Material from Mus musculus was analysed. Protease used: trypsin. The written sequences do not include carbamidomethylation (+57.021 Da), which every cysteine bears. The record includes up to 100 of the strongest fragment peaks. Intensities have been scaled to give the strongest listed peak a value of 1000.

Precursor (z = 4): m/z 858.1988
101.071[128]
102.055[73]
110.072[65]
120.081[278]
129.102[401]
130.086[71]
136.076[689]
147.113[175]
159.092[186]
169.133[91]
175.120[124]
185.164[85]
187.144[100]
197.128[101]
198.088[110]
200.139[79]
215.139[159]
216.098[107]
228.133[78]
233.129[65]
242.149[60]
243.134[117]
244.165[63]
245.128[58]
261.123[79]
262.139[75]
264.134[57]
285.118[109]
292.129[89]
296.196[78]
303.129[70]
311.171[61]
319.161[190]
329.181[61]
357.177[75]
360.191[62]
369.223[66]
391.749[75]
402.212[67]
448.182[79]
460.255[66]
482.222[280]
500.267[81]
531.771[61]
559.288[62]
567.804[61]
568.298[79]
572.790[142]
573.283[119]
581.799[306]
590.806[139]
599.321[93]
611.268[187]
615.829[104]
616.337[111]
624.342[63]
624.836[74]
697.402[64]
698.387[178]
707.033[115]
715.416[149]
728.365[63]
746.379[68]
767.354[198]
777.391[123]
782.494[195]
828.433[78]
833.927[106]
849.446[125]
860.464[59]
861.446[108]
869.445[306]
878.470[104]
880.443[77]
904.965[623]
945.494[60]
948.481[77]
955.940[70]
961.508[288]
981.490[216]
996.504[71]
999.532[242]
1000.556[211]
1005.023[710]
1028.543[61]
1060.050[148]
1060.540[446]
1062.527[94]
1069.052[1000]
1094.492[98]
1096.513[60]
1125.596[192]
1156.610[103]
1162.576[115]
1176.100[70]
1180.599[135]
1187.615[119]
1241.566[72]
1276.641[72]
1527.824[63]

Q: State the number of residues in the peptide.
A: It contains 31 residues.

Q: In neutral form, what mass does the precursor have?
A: It is 3428.766 Da, since (m/z − 1.00728) × 4 gives that value.

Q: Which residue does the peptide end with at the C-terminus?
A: Lysine, K.

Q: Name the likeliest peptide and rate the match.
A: QYKPVVYSNTIQSLAAIVRAMDTLGVEYGDK
Reliability: almost certain, 99%

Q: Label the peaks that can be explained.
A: y20²⁺ = 1069.052; y19²⁺ = 1005.023; imm. Y = 136.076; y17²⁺ = 904.965; y20-NH3²⁺ = 1060.540; y1-H2O = 129.102; y16²⁺ = 869.445; b10-H2O²⁺ = 581.799; y18²⁺ = 961.508; y4 = 482.222; y9 = 981.490; y7 = 767.354; y21²⁺ = 1125.596; y3 = 319.161; y5 = 611.268; b6-NH3 = 698.387; y1 = 147.113; internal TI = 215.139; b6 = 715.416; y20-H2O²⁺ = 1060.050; b10²⁺ = 590.806; b10 = 1180.599; a1 = 101.071; y14²⁺ = 777.391; b10-H2O = 1162.576; b5 = 616.337; internal NT-H2O = 198.088; internal SNT-H2O = 285.118; b7-NH3 = 861.446; internal NT = 216.098; y15²⁺ = 833.927; b7 = 878.470; internal PV = 197.128; internal TI-CO = 187.144; b9-NH3 = 1062.527; b5-NH3 = 599.321; internal PV-CO = 169.133; b2 = 292.129; internal PVV = 296.196; y8 = 880.443; b8-NH3 = 948.481; y2 = 262.139; imm. E = 102.055; y24²⁺ = 1276.641; y19-NH3²⁺ = 996.504; y1-NH3 = 130.086; internal SNT = 303.129; y22²⁺ = 1176.100; b13-NH3²⁺ = 746.379; b3-H2O = 402.212; b6-H2O = 697.402; internal NTI = 329.181; internal NTI-H2O = 311.171; b9-NH3²⁺ = 531.771; y10 = 1096.513; internal IQ = 242.149; b7-H2O = 860.464; a2 = 264.134